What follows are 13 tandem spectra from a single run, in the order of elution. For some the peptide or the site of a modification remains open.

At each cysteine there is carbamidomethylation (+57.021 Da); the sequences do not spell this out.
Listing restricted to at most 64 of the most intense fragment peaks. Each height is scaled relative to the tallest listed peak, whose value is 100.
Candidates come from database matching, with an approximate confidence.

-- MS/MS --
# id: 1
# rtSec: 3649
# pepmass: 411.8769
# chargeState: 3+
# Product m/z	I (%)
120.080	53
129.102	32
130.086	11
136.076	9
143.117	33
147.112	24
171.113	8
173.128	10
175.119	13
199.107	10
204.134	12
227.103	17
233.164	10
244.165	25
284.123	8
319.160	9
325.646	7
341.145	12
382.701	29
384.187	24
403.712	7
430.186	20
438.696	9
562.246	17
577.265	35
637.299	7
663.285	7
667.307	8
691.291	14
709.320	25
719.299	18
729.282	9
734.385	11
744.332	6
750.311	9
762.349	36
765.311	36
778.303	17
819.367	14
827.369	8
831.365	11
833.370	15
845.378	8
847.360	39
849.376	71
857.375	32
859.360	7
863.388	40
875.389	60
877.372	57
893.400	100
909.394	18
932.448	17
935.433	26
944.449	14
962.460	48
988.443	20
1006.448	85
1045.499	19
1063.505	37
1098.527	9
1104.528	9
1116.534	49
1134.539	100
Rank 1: VAGIPEGGASLPK, carrying a calcium ion in place of two protons (+37.947 Da) at an undetermined site 0.90
Annotation: {"147.112": "y1", "244.165": "y2", "893.400": "y9", "1063.505": "y11", "1134.539": "y12", "171.113": "b2", "719.299": "b8", "877.372": "b10", "129.102": "y1-H2O", "130.086": "y1-NH3", "875.389": "y9-H2O", "438.696": "y9-NH3²⁺", "1045.499": "y11-H2O", "1116.534": "y12-H2O", "859.360": "b10-H2O", "143.117": "a2", "849.376": "a10"}

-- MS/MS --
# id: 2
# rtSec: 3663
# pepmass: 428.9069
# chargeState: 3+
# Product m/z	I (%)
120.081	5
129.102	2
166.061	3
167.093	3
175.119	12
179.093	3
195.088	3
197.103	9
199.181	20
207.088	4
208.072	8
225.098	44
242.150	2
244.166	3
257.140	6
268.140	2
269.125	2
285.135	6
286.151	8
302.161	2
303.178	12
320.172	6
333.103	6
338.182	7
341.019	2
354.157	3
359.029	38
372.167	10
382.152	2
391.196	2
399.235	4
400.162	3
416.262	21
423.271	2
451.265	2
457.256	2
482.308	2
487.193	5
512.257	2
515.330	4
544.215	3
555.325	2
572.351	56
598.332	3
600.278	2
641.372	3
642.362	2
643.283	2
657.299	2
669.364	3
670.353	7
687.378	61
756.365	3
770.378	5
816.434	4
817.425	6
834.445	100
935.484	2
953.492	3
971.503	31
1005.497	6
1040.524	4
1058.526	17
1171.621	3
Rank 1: LISHFN(deam)GVIQR 0.99
Monoisotopic mass: 1283.6986 Da | Mass error: +0.2 ppm
Annotation: {"175.119": "y1", "303.178": "y2", "416.262": "y3", "515.330": "y4", "572.351": "y5", "687.378": "y6", "834.445": "y7", "971.503": "y8", "1171.621": "y10", "451.265": "b4", "598.332": "b5", "770.378": "b7", "286.151": "y2-NH3", "399.235": "y3-NH3", "555.325": "y5-NH3", "670.353": "y6-NH3", "817.425": "y7-NH3", "1040.524": "y9-H2O", "199.181": "a2", "423.271": "a4", "197.103": "int SH-CO", "207.088": "int SH-H2O", "225.098": "int SH", "242.150": "int IQ", "257.140": "int HF-CO", "285.135": "int HF", "320.172": "int ISH-H2O", "338.182": "int ISH", "354.157": "int SHF-H2O", "372.167": "int SHF", "400.162": "int HFN(deam)", "487.193": "int SHFN(deam)", "120.081": "Imm-F"}

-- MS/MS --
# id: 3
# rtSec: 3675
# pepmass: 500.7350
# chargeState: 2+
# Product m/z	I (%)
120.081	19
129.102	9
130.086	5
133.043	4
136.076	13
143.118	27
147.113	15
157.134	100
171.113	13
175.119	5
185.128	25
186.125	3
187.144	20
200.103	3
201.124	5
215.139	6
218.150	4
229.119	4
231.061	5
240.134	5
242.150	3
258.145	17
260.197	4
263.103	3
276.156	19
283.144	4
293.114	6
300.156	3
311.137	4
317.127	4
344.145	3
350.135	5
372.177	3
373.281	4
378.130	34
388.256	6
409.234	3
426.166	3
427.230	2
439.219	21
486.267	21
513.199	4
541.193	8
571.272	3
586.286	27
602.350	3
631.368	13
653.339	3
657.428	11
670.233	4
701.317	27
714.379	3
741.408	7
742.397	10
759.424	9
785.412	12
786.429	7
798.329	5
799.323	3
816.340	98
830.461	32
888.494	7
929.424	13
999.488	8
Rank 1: unidentified

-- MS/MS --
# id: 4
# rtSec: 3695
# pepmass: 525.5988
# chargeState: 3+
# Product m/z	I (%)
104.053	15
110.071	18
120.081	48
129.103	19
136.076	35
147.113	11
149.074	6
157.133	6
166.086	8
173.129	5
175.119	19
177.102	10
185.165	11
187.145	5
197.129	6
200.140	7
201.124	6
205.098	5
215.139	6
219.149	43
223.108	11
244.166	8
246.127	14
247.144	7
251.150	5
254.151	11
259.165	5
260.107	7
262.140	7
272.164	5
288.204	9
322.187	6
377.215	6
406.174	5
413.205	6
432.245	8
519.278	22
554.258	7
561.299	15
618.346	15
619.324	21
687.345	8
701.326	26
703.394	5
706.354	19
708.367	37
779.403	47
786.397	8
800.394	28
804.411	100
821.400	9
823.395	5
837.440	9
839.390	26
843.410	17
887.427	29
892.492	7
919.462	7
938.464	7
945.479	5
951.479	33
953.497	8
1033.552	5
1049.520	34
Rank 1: MQITTGVHSPAEFR as its M+1 isotope 0.85
Monoisotopic mass: 1572.7719 Da
Annotation: {"175.119": "y1", "322.187": "y2", "619.324": "y5", "706.354": "y6", "843.410": "y7", "260.107": "b2", "413.205": "y7-H2O²⁺", "104.053": "Imm-M", "110.071": "Imm-H", "120.081": "Imm-F"}

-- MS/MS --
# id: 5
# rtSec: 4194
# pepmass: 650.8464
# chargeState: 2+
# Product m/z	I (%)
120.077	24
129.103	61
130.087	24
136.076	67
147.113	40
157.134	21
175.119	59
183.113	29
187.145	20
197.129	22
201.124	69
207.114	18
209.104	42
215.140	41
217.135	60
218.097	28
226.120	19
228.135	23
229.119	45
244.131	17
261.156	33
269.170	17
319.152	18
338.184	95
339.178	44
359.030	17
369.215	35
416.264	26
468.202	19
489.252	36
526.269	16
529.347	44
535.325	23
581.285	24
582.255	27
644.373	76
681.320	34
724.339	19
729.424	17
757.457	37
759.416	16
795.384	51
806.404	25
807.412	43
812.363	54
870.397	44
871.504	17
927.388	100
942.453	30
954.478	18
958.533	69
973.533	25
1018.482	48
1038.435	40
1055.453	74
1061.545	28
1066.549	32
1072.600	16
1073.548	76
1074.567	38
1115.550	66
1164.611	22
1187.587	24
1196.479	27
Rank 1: LNDSNIDLLQR 0.75
Annotation: {"175.119": "y1", "416.264": "y3", "529.347": "y4", "644.373": "y5", "757.457": "y6", "871.504": "y7", "958.533": "y8", "1073.548": "y9", "1187.587": "y10", "228.135": "b2"}

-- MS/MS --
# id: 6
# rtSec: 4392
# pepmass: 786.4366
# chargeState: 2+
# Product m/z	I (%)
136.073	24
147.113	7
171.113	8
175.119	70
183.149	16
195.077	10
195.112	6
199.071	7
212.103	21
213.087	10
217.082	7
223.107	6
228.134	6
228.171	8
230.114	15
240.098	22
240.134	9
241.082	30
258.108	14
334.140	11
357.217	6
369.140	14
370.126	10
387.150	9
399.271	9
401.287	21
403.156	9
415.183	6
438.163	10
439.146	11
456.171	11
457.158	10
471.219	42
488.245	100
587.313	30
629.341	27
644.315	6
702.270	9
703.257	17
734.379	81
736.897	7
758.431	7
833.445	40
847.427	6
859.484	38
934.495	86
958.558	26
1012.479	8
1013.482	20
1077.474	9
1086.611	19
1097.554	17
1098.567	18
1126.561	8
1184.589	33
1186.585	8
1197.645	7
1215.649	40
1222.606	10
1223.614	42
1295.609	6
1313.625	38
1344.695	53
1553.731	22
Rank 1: VKQ(deam)EQVTELDLLR 0.99
Monoisotopic mass: 1570.8566 Da | Mass error: +1.3 ppm
Annotation: {"175.119": "y1", "401.287": "y3", "758.431": "y6", "859.484": "y7", "958.558": "y8", "1086.611": "y9", "1215.649": "y10", "1344.695": "y11", "736.897": "y12²⁺", "228.171": "b2", "357.217": "b3", "1197.645": "y10-H2O", "369.140": "int Q(deam)EQ-H2O", "387.150": "int Q(deam)EQ"}

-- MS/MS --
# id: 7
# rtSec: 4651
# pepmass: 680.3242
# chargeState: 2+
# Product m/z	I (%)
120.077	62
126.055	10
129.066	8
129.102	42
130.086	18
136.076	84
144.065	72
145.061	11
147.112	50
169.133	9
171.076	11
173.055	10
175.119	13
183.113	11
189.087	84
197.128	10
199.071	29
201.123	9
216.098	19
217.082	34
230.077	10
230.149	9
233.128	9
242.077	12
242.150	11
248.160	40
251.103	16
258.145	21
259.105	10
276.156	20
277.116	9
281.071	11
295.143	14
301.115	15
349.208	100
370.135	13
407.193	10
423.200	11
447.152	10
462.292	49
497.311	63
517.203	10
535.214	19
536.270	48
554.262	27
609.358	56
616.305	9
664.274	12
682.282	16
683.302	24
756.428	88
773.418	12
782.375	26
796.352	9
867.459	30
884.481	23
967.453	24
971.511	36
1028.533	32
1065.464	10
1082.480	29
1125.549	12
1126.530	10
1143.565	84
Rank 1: LYDNAVEFMEK as its M+1 isotope 0.90
Monoisotopic mass: 1357.6224 Da
Annotation: {"147.112": "y1", "276.156": "y2", "407.193": "y3", "554.262": "y4", "683.302": "y5", "782.375": "y6", "967.453": "y8", "1082.480": "y9", "129.102": "y1-H2O", "130.086": "y1-NH3", "258.145": "y2-H2O", "1065.464": "b9-H2O", "301.115": "int DNA", "136.076": "Imm-Y"}

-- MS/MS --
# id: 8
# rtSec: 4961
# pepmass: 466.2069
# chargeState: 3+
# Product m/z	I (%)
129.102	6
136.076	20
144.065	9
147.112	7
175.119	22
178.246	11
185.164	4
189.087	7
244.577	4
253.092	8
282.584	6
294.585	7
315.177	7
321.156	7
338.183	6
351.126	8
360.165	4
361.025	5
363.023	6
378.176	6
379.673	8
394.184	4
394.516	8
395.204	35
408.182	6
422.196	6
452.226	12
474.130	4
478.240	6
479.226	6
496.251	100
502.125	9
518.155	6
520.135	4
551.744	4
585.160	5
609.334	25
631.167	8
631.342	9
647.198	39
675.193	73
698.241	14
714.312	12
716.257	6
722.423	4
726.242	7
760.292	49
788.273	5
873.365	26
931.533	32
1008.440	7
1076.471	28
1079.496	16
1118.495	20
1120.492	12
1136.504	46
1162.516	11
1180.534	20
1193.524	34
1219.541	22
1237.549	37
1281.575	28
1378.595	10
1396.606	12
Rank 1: DTGAYELITGYR with a calcium ion in place of two protons (+37.947 Da) (unlocalised) 0.90
Annotation: {"175.119": "y1", "338.183": "y2", "395.204": "y3", "496.251": "y4", "609.334": "y5", "722.423": "y6", "1180.534": "y10", "394.184": "y10³⁺", "1281.575": "y11", "675.193": "b6", "788.273": "b7", "321.156": "y2-NH3", "378.176": "y3-NH3", "478.240": "y4-H2O", "479.226": "y4-NH3", "1162.516": "y10-H2O", "189.087": "a2", "647.198": "a6", "1396.606": "prec", "136.076": "Imm-Y"}

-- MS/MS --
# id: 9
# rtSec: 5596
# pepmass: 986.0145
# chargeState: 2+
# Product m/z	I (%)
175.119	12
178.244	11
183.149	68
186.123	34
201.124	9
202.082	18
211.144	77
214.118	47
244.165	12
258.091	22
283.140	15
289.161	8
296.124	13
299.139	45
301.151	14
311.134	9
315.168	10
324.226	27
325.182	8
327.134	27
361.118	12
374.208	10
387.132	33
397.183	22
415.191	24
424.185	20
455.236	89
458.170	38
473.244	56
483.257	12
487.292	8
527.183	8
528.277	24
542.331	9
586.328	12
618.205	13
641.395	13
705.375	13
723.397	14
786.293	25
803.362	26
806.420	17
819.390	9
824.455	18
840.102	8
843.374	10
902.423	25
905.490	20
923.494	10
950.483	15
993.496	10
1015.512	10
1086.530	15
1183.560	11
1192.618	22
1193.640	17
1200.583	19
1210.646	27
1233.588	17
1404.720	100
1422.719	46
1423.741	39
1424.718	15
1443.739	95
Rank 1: NVSNIPLFSENDVLNAPK 0.99
Monoisotopic mass: 1970.0109 Da | Mass error: +1.8 ppm
Annotation: {"244.165": "y2", "542.331": "y5", "641.395": "y6", "1086.530": "y10", "1233.588": "y11", "1443.739": "y13", "214.118": "b2", "301.151": "b3", "415.191": "b4", "528.277": "b5", "283.140": "b3-H2O", "397.183": "b4-H2O", "186.123": "a2", "315.168": "int SNI", "324.226": "int IPL"}

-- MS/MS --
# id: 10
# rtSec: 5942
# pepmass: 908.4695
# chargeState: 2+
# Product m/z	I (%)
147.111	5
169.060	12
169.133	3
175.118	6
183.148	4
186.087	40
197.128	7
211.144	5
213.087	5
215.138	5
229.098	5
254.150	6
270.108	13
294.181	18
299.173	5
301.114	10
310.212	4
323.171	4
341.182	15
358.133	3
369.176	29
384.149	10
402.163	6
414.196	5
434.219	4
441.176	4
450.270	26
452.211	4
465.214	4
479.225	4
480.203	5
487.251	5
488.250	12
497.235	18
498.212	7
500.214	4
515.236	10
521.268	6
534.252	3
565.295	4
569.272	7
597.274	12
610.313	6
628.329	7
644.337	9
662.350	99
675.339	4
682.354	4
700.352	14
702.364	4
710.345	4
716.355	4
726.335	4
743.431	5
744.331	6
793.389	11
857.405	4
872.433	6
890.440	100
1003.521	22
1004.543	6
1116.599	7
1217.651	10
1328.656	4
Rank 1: GQIN(deam)GQTLLPMPDGVFK 0.90
Monoisotopic mass: 1814.9237 Da | Mass error: +0.4 ppm
Annotation: {"147.111": "y1", "294.181": "y2", "450.270": "y4", "565.295": "y5", "662.350": "y6", "793.389": "y7", "890.440": "y8", "1003.521": "y9", "1116.599": "y10", "1217.651": "y11", "186.087": "b2", "299.173": "b3", "414.196": "b4", "644.337": "y6-H2O", "872.433": "y8-H2O", "169.060": "b2-NH3", "183.148": "int LP-CO", "197.128": "int TL-H2O", "211.144": "int LP", "213.087": "int PD", "215.138": "int TL", "229.098": "int PM", "270.108": "int PDG", "301.114": "int N(deam)GQ", "369.176": "int PDGV", "402.163": "int N(deam)GQT", "441.176": "int PMPD"}

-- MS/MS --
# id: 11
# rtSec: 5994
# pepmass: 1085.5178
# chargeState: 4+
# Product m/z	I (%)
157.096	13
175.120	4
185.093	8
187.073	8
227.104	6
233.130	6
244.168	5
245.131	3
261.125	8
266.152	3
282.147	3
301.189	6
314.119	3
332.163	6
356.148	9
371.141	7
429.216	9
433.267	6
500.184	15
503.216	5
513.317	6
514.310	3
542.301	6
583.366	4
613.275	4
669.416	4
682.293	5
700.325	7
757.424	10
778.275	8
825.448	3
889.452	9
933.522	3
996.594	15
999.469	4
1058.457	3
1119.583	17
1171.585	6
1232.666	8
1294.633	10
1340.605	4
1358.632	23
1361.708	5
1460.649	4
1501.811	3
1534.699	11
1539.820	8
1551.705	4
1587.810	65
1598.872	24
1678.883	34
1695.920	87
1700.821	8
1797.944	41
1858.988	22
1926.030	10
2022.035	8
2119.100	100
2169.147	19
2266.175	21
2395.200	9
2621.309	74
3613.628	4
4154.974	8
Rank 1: SPPPAYISKPFEECDPEEFPYCPPAYVGDVVERPGIAR as its M+3 isotope 0.60
Annotation: {"175.120": "y1", "513.317": "y5", "669.416": "y6", "996.594": "y9", "1501.811": "y14", "1598.872": "y15", "1695.920": "y16", "185.093": "b2", "282.147": "b3", "1678.883": "y16-NH3", "1358.632": "y24-NH3²⁺", "157.096": "a2", "266.152": "int PPA", "332.163": "int PAY", "356.148": "int PEE", "429.216": "int PPAY", "503.216": "int PFEE", "542.301": "int PPAYI", "778.275": "int PFEECD"}

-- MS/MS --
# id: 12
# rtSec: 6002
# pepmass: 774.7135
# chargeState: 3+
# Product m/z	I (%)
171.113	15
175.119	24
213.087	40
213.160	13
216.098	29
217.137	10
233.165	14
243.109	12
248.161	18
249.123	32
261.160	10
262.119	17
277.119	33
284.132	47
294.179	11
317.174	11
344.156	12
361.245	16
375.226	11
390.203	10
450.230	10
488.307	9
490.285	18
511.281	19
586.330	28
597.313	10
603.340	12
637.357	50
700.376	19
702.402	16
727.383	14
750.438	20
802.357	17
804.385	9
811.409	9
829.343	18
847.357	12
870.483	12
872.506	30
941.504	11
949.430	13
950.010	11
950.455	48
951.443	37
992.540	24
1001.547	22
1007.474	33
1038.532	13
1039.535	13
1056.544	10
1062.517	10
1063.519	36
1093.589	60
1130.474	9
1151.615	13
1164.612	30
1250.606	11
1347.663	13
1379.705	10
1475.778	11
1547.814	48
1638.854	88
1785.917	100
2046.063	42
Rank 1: FNTSN(deam)GGPAPDAVTNQIFELTK 0.80
Annotation: {"248.161": "y2", "361.245": "y3", "490.285": "y4", "637.357": "y5", "750.438": "y6", "992.540": "y8", "1093.589": "y9", "1475.778": "y13", "262.119": "b2", "847.357": "b9", "1130.474": "b12", "829.343": "b9-H2O"}

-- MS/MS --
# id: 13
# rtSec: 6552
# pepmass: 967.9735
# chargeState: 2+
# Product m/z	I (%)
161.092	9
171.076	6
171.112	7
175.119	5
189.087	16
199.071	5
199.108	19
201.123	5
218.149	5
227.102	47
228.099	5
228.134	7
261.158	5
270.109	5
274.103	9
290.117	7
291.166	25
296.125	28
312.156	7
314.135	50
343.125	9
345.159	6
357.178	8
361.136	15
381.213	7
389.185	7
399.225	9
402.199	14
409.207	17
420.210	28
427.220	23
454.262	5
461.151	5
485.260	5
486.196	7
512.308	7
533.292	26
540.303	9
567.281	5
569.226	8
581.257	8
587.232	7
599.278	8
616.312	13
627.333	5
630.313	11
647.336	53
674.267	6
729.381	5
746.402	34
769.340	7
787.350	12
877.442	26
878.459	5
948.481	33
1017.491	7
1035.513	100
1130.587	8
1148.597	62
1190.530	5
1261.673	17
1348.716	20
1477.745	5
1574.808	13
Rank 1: STGDPESLISAM(ox)VNLE(me)GGK 0.80
Annotation: {"261.158": "y3", "877.442": "y8", "948.481": "y9", "1035.513": "y10", "1148.597": "y11", "1261.673": "y12", "1348.716": "y13", "1477.745": "y14", "1574.808": "y15", "189.087": "b2", "361.136": "b4", "587.232": "b6", "674.267": "b7", "787.350": "b8", "1017.491": "y10-H2O", "1130.587": "y11-H2O", "171.076": "b2-H2O", "228.099": "b3-H2O", "343.125": "b4-H2O", "569.226": "b6-H2O", "769.340": "b8-H2O", "161.092": "a2", "199.108": "int PE-CO", "201.123": "int SL", "227.102": "int PE", "228.134": "int NL", "270.109": "int GDP", "274.103": "int TGD", "296.125": "int PES-H2O", "314.135": "int PES", "427.220": "int PESL", "540.303": "int PESLI", "627.333": "int PESLIS"}

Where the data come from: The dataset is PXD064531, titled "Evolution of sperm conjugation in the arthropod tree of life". Experimental condition: organism: Cuerna striata; material: spermatostyles (pooled from several males); extract: SDS-PAGE gel slice, in-gel tryptic digest; fraction: gel slice 2. Digestion was done with trypsin. Data acquired on Orbitrap Fusion Lumos.